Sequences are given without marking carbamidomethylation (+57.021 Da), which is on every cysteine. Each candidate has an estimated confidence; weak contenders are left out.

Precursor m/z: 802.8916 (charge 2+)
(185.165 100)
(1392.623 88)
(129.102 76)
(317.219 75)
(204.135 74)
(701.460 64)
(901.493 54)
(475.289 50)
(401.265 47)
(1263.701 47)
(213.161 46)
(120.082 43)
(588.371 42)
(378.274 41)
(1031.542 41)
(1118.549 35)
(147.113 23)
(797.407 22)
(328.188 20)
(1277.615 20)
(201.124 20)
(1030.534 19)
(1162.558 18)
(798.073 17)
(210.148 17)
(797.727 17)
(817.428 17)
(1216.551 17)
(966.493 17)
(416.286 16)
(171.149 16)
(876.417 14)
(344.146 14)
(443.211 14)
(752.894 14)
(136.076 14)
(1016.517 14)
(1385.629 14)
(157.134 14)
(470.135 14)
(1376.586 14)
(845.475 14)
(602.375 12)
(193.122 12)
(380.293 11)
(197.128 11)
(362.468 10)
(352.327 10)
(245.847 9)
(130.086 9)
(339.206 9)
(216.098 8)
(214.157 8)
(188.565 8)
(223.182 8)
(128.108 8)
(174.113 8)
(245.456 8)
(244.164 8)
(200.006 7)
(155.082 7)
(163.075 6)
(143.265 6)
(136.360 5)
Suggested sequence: VLDDMEGNQWVLGK isolated at M+1
Confidence: fairly high
Could also be: -
Elemental formula: C70H110N18O23S; Backbone bonds with an ion: 9 of 13; Source protein: Serine/threonine-protein kinase VRK2 (VRK2, Q86Y07); Protein's organism: Homo sapiens; Neutral mass: 1603.769 Da (M+1 peak)
Annotation:
m/z 147.113: y1
m/z 204.135: y2
m/z 317.219: y3
m/z 416.286: y4
m/z 901.493: y8
m/z 1030.534: y9
m/z 213.161: b2
m/z 328.188: b3
m/z 443.211: b4
m/z 129.102: y1-H2O
m/z 130.086: y1-NH3
m/z 185.165: a2
m/z 344.146: LDD internal
m/z 1031.542: y9 M+1

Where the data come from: Derived from Homo sapiens. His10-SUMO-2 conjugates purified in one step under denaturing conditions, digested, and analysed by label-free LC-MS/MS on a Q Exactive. Experimental condition: strain: U2OS; treatment: hydroxyurea; time: 2 h; extract: His10-SUMO-2 conjugate purification (denaturing). Peptides were produced with trypsin as the protease. Fragmentation | HCD.